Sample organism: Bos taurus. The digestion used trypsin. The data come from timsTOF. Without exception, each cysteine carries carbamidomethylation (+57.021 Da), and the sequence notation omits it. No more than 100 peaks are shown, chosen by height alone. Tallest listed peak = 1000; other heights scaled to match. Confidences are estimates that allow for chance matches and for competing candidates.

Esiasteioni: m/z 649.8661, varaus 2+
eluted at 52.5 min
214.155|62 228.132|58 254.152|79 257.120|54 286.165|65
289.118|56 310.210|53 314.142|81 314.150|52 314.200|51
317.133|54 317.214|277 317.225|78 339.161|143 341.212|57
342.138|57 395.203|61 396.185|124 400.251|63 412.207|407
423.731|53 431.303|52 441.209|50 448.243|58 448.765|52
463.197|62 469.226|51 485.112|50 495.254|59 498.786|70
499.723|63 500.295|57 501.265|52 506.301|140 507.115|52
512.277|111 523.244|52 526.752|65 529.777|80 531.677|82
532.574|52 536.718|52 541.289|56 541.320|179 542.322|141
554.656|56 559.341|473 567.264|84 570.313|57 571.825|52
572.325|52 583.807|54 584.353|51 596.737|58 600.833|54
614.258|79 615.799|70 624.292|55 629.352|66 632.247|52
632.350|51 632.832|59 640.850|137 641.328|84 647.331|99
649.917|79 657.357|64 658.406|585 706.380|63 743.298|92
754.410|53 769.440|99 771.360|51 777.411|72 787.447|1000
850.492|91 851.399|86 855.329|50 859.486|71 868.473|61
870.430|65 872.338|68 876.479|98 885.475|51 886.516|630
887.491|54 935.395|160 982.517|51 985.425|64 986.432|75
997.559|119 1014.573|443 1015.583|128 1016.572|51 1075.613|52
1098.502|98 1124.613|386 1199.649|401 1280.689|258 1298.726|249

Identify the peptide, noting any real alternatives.
- VGQQVEVELLGK 0.99

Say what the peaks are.
317.214 = y3, 559.341 = y5, 658.406 = y6, 787.447 = y7, 886.516 = y8, 1014.573 = y9, 571.825 = y10^2, 1199.649 = y11, 512.277 = b5, 982.517 = b9, 769.440 = y7-H2O, 498.786 = y9-H2O^2, 1124.613 = y10-H2O, 395.203 = b4-H2O, 396.185 = b4-NH3, 495.254 = b5-NH3, 624.292 = b6-NH3, 640.850 = precursor-H2O^2, 1298.726 = precursor, 228.132 = internal QV, 257.120 = internal QQ, 314.142 = internal GQQ, 572.325 = y10^2 isotope, 1015.583 = y9 isotope

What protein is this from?
Dimethylglycine dehydrogenase (DMGDH, F1MDJ6), residues 854 to 865.